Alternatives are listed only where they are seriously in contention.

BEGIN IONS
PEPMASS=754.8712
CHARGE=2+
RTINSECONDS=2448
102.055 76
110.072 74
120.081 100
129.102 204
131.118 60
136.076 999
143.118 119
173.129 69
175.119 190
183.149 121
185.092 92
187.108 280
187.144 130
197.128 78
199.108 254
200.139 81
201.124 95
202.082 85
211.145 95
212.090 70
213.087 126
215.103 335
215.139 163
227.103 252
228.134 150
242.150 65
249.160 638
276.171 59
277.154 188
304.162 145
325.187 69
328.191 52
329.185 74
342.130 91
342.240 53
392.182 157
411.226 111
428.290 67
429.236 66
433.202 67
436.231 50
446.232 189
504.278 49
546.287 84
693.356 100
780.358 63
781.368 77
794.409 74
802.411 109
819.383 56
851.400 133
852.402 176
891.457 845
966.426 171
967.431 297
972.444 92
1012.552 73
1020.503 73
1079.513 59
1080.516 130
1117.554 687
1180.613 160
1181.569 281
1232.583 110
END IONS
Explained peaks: {"E immonium": 102.055, "F immonium": 120.081, "Y immonium": 136.076, "y1": 175.119, "internal DP-CO": 185.092, "internal PT": 199.108, "internal DP": 213.087, "internal PE": 227.103, "a2": 249.160, "b2": 277.154, "y2": 304.162, "internal DPE": 342.130, "b3": 392.182, "y3": 433.202, "y7^2": 446.232, "y4": 546.287, "y5": 693.356, "y6": 794.409, "y7": 891.457, "y8": 1020.503, "y9": 1117.554, "y10": 1232.583}
Candidate peptides:
#1 YLDPEPTFIEER (fairly high)
Theoretical neutral mass: 1507.7195 Da
Precursor error: +5.5 ppm
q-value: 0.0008
Organism: Saccharomyces cerevisiae
Observed mass: 1507.728 Da
Specificity: one end was not made by the enzyme
Order not fixed by the main ion series: Y1-L2

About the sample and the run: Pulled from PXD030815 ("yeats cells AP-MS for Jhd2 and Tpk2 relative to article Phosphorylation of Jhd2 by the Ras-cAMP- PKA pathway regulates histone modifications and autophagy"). Sample from Saccharomyces cerevisiae. The peptides come from proteins digested with trypsin. Run on Q Exactive HF, fragmented with HCD.